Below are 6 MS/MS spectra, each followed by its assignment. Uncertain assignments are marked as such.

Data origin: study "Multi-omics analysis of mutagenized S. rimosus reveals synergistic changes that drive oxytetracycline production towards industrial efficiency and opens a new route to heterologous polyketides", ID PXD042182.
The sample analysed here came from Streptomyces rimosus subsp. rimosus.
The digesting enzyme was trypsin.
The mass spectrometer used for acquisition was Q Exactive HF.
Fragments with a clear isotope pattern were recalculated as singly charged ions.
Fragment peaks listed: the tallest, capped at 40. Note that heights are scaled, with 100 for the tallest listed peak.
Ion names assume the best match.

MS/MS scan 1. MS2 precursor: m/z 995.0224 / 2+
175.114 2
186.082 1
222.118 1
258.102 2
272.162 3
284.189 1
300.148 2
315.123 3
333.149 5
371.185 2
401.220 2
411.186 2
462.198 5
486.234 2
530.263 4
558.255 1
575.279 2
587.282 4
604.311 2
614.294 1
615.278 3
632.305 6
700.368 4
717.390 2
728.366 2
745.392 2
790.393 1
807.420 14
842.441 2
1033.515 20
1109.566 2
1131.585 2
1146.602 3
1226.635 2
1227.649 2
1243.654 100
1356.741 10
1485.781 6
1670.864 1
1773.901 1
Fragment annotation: 462.198 -> int FGQE, 486.234 -> b5-NH3, 604.311 -> a6, 614.294 -> b6-H2O, 615.278 -> b6-NH3, 632.305 -> b6, 717.390 -> a7, 728.366 -> b7-NH3, 745.392 -> b7, 790.393 -> y7-NH3, 807.420 -> y7, 842.441 -> b8, 1033.515 -> y9, 1146.602 -> y10, 1226.635 -> y11-NH3, 1243.654 -> y11, 1356.741 -> y12, 1485.781 -> y13, 1670.864 -> y15
Match: GIFGQEIPLPEPMGFTVR isolated at M+1, high

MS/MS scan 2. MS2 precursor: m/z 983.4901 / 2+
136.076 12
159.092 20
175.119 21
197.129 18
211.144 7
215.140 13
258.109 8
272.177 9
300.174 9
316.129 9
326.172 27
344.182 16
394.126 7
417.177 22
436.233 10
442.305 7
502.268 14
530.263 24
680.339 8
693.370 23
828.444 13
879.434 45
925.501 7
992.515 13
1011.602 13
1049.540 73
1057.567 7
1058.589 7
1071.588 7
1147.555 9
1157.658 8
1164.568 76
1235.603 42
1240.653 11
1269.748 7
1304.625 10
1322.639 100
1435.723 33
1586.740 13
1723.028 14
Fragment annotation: 159.092 -> imm. W, 175.119 -> y1, 197.129 -> b2-H2O, 215.140 -> b2, 272.177 -> int WL-CO, 300.174 -> int WL, 316.129 -> int EW, 326.172 -> b3-H2O, 344.182 -> b3, 417.177 -> int TEW, 436.233 -> y3, 502.268 -> a4, 530.263 -> b4, 693.370 -> y6, 879.434 -> y8, 992.515 -> y9, 1049.540 -> y10, 1164.568 -> y11, 1235.603 -> y12, 1304.625 -> y13-H2O, 1322.639 -> y13, 1435.723 -> y14
Match: ITEWLSAN[+0.9840]GIGEGTVNFR isolated at M+1, high

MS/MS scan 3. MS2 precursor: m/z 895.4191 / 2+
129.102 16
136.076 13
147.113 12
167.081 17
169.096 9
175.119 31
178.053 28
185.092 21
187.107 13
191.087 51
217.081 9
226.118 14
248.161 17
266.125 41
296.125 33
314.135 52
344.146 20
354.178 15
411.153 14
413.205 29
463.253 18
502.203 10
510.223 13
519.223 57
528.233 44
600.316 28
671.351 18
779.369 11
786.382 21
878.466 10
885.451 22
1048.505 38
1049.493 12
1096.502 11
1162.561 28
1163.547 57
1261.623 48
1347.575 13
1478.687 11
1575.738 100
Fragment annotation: 129.102 -> y1-H2O, 136.076 -> imm. Y, 147.113 -> y1, 167.081 -> int PS-H2O, 185.092 -> int PS, 187.107 -> a2, 248.161 -> y2, 266.125 -> int AHG, 296.125 -> int PSE-H2O, 314.135 -> int PSE, 344.146 -> int EVD, 413.205 -> int PSEV, 463.253 -> y5, 510.223 -> b5-H2O, 528.233 -> b5, 600.316 -> y6, 671.351 -> y7, 779.369 -> y15-H2O++, 786.382 -> y8, 885.451 -> y9, 1048.505 -> y10, 1163.547 -> y11, 1478.687 -> y14, 1575.738 -> y15
Match: VDPSEVDYVN[+0.9840]AHGSATK, very high

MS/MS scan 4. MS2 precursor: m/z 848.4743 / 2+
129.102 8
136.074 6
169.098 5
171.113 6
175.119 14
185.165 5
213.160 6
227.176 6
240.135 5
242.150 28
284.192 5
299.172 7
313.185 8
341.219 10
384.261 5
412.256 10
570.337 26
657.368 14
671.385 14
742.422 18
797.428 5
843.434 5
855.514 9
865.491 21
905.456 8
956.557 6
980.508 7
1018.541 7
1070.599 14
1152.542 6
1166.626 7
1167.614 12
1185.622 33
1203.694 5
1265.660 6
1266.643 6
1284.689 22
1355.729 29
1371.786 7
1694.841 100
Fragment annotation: 171.113 -> int VA, 175.119 -> y1, 185.165 -> int LV-CO, 213.160 -> int LV, 242.150 -> b3, 299.172 -> int LGQ, 341.219 -> b4, 384.261 -> a5, 412.256 -> b5, 570.337 -> y5, 671.385 -> y6, 742.422 -> y7, 855.514 -> y8, 956.557 -> y9, 1070.599 -> y10, 1167.614 -> y11-H2O, 1185.622 -> y11, 1284.689 -> y12, 1355.729 -> y13
Match: GALVAVDNTLATPLGQR, very high

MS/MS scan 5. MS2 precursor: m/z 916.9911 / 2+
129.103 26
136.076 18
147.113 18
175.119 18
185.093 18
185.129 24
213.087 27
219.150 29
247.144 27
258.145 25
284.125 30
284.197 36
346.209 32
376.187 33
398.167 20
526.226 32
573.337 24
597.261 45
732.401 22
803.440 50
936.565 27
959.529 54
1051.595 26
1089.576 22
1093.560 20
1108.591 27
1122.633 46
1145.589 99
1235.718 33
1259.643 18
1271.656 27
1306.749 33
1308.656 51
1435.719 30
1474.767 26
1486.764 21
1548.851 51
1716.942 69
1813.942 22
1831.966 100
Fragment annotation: 129.103 -> y1-H2O, 147.113 -> y1, 185.093 -> a2, 185.129 -> int AL, 213.087 -> b2, 258.145 -> y2-NH3, 284.125 -> b3, 346.209 -> y3, 398.167 -> b5, 526.226 -> b6, 573.337 -> y5, 597.261 -> b7, 936.565 -> y8, 1051.595 -> y9, 1122.633 -> y10, 1235.718 -> y11, 1259.643 -> b13, 1306.749 -> y12, 1486.764 -> b15, 1548.851 -> y15, 1716.942 -> y17, 1831.966 -> parent
Match: DPAGGQALADHLLNLAQK isolated at M+1, very high

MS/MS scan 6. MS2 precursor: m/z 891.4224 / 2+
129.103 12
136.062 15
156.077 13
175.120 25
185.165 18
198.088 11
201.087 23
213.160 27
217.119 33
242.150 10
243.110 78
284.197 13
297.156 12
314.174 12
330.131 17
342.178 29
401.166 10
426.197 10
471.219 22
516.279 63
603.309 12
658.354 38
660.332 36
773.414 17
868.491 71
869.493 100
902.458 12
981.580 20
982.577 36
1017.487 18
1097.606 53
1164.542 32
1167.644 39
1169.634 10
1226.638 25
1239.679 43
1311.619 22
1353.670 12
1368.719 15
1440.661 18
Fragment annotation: 129.103 -> y1-H2O, 217.119 -> y2-NH3, 243.110 -> b2, 342.178 -> b3, 471.219 -> b4, 516.279 -> y6, 603.309 -> y7, 660.332 -> y8, 773.414 -> y9, 902.458 -> y10, 1017.487 -> y11, 1164.542 -> y12, 1311.619 -> y13, 1440.661 -> y14
Match: [+57.0215]-ANVEFFDELGSPGGASK, moderate